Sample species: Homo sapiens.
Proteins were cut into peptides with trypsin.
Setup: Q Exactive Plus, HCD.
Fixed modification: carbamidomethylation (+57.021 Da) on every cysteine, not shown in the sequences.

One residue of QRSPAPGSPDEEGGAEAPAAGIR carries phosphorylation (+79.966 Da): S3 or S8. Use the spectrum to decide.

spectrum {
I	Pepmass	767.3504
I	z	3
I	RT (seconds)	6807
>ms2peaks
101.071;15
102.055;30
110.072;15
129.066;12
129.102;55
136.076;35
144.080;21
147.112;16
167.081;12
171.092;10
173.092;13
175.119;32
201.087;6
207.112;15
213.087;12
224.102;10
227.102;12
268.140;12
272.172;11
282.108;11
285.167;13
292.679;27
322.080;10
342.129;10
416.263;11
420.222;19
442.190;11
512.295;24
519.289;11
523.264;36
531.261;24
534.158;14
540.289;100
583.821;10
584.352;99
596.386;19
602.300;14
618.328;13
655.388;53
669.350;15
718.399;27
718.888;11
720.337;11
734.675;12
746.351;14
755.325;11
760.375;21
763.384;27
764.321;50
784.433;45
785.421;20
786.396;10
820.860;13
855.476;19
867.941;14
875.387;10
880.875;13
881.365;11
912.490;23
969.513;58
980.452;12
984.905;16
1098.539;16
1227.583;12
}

Localized to S8: QRSPAPGS[+79.9663]PDEEGGAEAPAAGIR. Looking at b5+ at 540.289 and y18++ at 880.875, the match is with S8, not with S3.

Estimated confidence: very high
Annotated peaks: 101.071 a1+ | 102.055 imm. E | 129.066 internal GA | 173.092 internal AE-CO | 175.119 y1+ | 201.087 internal AE | 213.087 internal PD | 268.140 b2-NH3+ | 285.167 b2+ | 292.679 y6++ | 322.080 internal PGS[+79.9663] | 342.129 internal PDE | 416.263 y4+ | 512.295 a5+ | 523.264 b5-NH3+ | 534.158 internal PGS[+79.9663]PD | 540.289 b5+ | 584.352 y6+ | 655.388 y7+ | 720.337 y15++ | 763.384 b8-H3PO4+ | 784.433 y8+ | 855.476 y9+ | 880.875 y18++ | 912.490 y10+ | 969.513 y11+